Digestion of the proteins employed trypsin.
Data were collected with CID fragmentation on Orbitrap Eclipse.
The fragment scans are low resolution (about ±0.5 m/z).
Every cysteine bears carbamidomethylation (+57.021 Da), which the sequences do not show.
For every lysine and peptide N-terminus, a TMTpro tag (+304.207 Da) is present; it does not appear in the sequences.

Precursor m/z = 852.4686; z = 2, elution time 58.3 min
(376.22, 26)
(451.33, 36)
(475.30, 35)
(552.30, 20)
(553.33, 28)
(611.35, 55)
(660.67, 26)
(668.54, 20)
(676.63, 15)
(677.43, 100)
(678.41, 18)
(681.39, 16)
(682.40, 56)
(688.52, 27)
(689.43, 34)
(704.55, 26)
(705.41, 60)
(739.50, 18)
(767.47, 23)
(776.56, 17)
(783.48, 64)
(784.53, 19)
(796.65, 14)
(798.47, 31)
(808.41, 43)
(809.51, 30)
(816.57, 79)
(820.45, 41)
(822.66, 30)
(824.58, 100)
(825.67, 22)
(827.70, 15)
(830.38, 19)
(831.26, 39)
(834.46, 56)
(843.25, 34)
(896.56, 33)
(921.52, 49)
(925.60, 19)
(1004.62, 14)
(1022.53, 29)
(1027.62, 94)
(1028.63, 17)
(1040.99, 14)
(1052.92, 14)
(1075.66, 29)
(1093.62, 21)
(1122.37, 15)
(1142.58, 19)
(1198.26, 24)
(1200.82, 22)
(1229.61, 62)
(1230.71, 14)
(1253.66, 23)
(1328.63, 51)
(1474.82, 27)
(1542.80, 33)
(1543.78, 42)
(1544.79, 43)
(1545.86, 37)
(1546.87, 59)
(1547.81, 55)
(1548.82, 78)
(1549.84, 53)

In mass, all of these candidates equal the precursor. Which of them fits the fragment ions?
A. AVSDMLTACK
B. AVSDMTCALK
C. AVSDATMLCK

Answer: A, AVSDMLTACK.

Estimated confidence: 99%
Peak annotations: {"b1": 376.22, "y1": 451.33, "b2": 475.30, "y2": 611.35, "b4": 677.43, "b4+i": 678.41, "y3": 682.40, "y4": 783.48, "y4+i": 784.53, "b5": 808.41, "precursor-18(2+)": 843.25, "y5": 896.56, "b6": 921.52, "b7-18": 1004.62, "b7": 1022.53, "y6": 1027.62, "y6+i": 1028.63, "b8-18": 1075.66, "b8": 1093.62, "y7": 1142.58, "y8": 1229.61, "y8+i": 1230.71, "b9": 1253.66, "y9": 1328.63}